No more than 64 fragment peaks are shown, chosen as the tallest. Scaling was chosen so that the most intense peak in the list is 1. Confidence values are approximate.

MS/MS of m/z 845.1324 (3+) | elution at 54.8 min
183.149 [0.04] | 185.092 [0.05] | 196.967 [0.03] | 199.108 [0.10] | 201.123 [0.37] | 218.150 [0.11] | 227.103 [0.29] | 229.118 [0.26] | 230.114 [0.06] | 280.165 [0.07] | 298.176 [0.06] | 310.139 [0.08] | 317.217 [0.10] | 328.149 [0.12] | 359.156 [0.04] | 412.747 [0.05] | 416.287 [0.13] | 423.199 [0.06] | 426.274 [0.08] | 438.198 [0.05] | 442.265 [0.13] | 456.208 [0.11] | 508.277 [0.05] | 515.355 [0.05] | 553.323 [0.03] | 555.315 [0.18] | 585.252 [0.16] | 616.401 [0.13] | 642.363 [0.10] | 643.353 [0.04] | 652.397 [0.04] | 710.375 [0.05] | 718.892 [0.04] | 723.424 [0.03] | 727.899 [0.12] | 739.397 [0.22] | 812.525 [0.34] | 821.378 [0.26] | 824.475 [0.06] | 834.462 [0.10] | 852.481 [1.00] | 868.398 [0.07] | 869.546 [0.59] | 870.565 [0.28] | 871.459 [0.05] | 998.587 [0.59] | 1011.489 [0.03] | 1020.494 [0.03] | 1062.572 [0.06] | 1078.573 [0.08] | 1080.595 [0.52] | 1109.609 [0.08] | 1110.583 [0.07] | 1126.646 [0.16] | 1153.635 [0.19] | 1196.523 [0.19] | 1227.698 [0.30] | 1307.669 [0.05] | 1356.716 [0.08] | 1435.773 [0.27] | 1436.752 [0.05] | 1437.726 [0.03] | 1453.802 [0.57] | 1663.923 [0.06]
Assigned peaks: 185.092 = int PS, 199.108 = int EP-CO, 201.123 = a2, 218.150 = y2, 227.103 = int EP, 229.118 = b2, 230.114 = int TQ, 298.176 = a3, 310.139 = int PET-H2O, 317.217 = y3, 328.149 = int PET, 359.156 = int ETQ, 416.287 = y4, 426.274 = y9-H2O 2+, 456.208 = int PETQ, 508.277 = b5-H2O, 515.355 = y5, 555.315 = y11-NH3 2+, 585.252 = int PETQE, 616.401 = y6, 718.892 = y14-NH3 2+, 812.525 = y8, 869.546 = y9, 998.587 = y10, 1062.572 = b10-H2O, 1080.595 = b10, 1109.609 = y11-NH3, 1126.646 = y11, 1227.698 = y12, 1435.773 = y14-H2O, 1436.752 = y14-NH3, 1453.802 = y14, 1663.923 = y16
Assignment: VEPSIKSEPIPETQEGPVTVVVAK
How sure: 0.99
Modified residues: none
Elemental formula: C113H189N27O38
Precursor error: +2.6 ppm
Cleavages seen: 13 of 23
Observed mass: 2532.375 Da
Residues whose order the peaks leave open: V1-E2, P3-E8, P9-I10, P11-E12, P17-V18, A23-K24

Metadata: Sampled organism(s): Sordaria macrospora. Recorded for this sample: strain: R19027 (wild type); genotype: wild type; genome: PRJNA391581; material: mycelium; time: 7 days; medium: BMM liquid medium; method: trypsin digestion, pH 8. The protein sample was treated with trypsin for digestion.